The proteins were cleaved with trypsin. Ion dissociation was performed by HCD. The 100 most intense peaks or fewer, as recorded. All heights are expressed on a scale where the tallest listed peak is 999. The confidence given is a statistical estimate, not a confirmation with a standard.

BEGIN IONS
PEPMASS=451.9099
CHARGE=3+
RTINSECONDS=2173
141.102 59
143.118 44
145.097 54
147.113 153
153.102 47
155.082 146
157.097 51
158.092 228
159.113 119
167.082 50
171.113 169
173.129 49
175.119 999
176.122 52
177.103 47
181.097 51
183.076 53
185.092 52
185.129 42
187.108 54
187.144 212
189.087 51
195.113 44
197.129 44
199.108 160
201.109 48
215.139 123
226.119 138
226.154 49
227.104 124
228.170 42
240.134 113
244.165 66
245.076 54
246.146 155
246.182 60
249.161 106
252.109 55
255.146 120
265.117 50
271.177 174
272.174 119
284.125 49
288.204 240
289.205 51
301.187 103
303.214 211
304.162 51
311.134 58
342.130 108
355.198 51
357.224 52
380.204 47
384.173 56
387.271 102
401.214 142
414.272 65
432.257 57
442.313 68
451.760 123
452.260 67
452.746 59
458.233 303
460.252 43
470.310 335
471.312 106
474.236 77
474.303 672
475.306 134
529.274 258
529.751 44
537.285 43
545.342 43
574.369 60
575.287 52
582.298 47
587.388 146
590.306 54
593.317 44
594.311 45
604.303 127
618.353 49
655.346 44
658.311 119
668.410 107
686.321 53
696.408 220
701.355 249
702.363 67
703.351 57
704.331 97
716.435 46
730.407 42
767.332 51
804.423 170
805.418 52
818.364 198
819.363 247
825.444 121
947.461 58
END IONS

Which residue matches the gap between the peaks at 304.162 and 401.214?
The gap equals 97.052 and corresponds to proline (P), which has a residue mass of 97.053.

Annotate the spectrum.
175.119 y1, 470.310 b4, 458.233 y4, 529.274 y5, 158.092 y1-NH3, 696.408 b6, 401.214 y3, 226.119 internal AGP, 825.444 b7, 658.311 y6, 668.410 a6, 471.312 b4 isotope, 442.313 a4, 590.306 b11(2+), 357.224 b3, 176.122 y1 isotope, 304.162 y2, 284.125 internal GPE, 201.109 y3(2+)

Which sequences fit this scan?
1. VRTLPEEAGPER (near certain, 99%)

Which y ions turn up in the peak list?
y1, y2, y3, y4, y5 and y6.

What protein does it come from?
von Willebrand factor A domain-containing protein 1 (VWA1, A0A9L0SYE1), residues 383 to 394.

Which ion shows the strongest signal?
m/z 175.119 is identified as y1, representing the last residue (R), charge 1+.

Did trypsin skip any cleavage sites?
The count is 1, after R2.